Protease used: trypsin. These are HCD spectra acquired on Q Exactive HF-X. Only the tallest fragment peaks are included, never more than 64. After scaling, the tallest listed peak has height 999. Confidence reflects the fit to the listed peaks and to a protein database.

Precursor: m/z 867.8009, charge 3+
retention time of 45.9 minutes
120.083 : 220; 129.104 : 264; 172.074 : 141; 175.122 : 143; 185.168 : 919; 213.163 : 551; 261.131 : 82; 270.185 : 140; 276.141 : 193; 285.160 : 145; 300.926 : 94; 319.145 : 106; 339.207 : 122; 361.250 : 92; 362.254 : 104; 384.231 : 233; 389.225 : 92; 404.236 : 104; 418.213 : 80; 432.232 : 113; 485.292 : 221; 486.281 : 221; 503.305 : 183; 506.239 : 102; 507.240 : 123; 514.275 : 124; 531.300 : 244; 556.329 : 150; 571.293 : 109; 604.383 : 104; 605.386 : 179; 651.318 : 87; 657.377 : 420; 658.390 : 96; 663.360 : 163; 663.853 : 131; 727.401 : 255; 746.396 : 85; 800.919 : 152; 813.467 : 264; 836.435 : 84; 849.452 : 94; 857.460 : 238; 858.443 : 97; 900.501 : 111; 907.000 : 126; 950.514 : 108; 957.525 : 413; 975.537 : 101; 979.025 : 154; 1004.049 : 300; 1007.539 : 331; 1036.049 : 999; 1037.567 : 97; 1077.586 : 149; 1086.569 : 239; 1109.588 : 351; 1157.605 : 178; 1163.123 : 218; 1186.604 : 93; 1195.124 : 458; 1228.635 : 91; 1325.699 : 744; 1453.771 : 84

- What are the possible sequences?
  VLGNFGGGSVLM[+15.9949]KPAAEGSGVTAGGPVR
P(correct): 0.99

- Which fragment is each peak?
  immonium F 120.083 | internal GN 172.074 | y1+ 175.122 | a2+ 185.168 | b2+ 213.163 | internal LM[+15.9949] 261.131 | b3+ 270.185 | internal M[+15.9949]K 276.141 | internal LGN 285.160 | internal GNF 319.145 | b4+ 384.231 | internal LM[+15.9949]K 389.225 | internal LGNF 432.232 | y5+ 485.292 | internal LM[+15.9949]KP 486.281 | a5+ 503.305 | b5-NH3+ 514.275 | b5+ 531.300 | y6+ 556.329 | b6-NH3+ 571.293 | y7+ 657.377 | y15++ 663.360 | y16++ 727.401 | y17++ 800.919 | y9+ 813.467 | y18++ 857.460 | y10+ 900.501 | y19++ 907.000 | y20++ 950.514 | y11+ 957.525 | y22-CH4SO++ 975.537 | y21++ 979.025 | y23-CH4SO++ 1004.049 | y22++ 1007.539 | y23++ 1036.049 | y24-CH4SO++ 1077.586 | y12+ 1086.569 | y24++ 1109.588 | y13+ 1157.605 | y26-CH4SO++ 1163.123 | y26-NH3++ 1186.604 | y26++ 1195.124 | y14+ 1228.635 | y15+ 1325.699

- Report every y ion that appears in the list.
  y1, y5, y6, y7, y9, y10, y11, y12, y13, y14, y15, y16, y17, y18, y19, y20, y21, y22, y23, y24 and y26.

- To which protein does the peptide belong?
  Small ribosomal subunit protein uS5 (rpsE, A0A1D2L5F4, Brochothrix thermosphacta), residues 86 to 113.